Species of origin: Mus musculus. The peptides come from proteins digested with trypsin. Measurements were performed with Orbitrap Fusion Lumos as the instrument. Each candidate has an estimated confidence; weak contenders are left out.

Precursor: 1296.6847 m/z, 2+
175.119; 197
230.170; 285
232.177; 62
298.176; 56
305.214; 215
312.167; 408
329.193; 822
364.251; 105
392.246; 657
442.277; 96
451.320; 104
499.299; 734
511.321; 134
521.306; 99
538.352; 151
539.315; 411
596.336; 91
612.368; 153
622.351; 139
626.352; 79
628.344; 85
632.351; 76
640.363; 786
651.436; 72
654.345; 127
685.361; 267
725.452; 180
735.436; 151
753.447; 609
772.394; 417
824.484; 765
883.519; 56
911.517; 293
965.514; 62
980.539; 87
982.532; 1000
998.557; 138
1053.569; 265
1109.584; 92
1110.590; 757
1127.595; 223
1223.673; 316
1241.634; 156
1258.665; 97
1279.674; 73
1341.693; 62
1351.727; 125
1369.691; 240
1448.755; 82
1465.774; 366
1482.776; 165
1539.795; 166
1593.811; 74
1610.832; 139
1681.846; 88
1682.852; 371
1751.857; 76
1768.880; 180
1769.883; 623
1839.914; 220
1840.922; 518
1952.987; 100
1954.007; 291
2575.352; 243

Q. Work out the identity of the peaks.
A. y(1) +R = 175.119, y(3) +PG = 329.193, y(4) +L = 442.277, y(5) +G = 499.299, y(6) +E = 628.344, y(7) +G = 685.361, y(8) +S = 772.394, y(10) +PI = 982.532, y(11) +A = 1053.569, y(12) +G = 1110.590, y(13) +L = 1223.673, y(14) +Q = 1351.727, y(15) +N = 1465.774, y(17) +SE = 1681.846, y(18) +S = 1768.880, y(19) +A = 1839.914, y(20) +L = 1952.987, b(1) +(+304.21)-S = 392.246, b(2) +F = 539.315, b(3) +T = 640.363, b(4) +L = 753.447, b(5) +A = 824.484, b(6) +S = 911.517, b(7) +S = 998.557, b(8) +E = 1127.595, b(9) +N = 1241.634, b(10) +Q = 1369.691, b(11) +L = 1482.776, b(12) +G = 1539.795, b(13) +A = 1610.832, y(3)-NH3 = 312.167, y(10)-NH3 = 965.514, y(15)-NH3 = 1448.755, y(18)-NH3 = 1751.857, b(2)-H2O = 521.306, b(3)-H2O = 622.351, b(4)-H2O = 735.436, b(7)-H2O = 980.539, b(8)-H2O = 1109.584, b(13)-NH3 = 1593.811, a(1) = 364.251, a(2) = 511.321, a(3) = 612.368, a(4) = 725.452, a(6) = 883.519, a(10) = 1341.693, internal-PIS = 298.176, whole tag = 305.214

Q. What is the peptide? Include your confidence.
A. (+304.21)-SFTLASSENQLGAPISGEGLPGR, almost certain, 99%